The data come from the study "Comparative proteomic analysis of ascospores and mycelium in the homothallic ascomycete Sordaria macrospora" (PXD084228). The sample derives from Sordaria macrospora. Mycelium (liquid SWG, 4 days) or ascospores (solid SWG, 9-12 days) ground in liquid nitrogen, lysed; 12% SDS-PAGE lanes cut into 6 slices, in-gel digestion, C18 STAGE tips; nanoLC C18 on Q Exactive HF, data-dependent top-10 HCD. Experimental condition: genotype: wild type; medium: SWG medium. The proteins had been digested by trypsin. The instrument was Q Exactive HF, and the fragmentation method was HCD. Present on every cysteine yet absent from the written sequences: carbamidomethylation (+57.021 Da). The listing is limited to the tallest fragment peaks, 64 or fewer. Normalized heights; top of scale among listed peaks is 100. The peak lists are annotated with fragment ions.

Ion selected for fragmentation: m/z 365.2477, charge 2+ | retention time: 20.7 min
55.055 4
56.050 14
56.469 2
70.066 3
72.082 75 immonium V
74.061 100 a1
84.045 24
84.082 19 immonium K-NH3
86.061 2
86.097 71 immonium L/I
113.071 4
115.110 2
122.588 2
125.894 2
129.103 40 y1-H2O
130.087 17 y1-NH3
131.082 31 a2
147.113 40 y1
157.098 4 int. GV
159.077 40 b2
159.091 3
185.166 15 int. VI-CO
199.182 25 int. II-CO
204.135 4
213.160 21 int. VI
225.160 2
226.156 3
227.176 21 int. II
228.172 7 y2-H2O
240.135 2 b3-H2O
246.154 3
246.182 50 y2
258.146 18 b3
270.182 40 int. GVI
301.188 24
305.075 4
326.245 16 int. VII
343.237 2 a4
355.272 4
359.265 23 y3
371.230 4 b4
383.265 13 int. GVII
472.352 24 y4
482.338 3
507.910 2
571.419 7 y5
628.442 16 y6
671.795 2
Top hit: TGVIIVK (confidence 99%)
PTMs: none | Molecular formula: C34H64N8O9 | Monoisotopic mass: 728.4796 Da | Precursor error: +1.7 ppm